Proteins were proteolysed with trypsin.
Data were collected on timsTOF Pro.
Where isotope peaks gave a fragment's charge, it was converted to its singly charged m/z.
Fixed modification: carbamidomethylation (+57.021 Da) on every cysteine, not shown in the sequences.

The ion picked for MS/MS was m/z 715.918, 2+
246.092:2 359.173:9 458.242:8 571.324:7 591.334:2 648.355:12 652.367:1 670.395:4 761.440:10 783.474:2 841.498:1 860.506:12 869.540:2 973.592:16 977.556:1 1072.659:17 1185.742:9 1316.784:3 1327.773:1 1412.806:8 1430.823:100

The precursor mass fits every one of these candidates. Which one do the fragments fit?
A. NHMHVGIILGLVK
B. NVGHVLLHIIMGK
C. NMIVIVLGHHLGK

Best fit: C
Matched b and y fragment ions: 1 for A, 1 for B and 15 for C.

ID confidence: 99%
Ion assignments: b2 at 246.092, b3 at 359.173, b4 at 458.242, b5 at 571.324, y5 at 591.334, y6 at 648.355, b6 at 670.395, y7 at 761.440, b7 at 783.474, y8 at 860.506, y9 at 973.592, b9 at 977.556, y10 at 1072.659, y11 at 1185.742, y12 at 1316.784, parent at 1430.823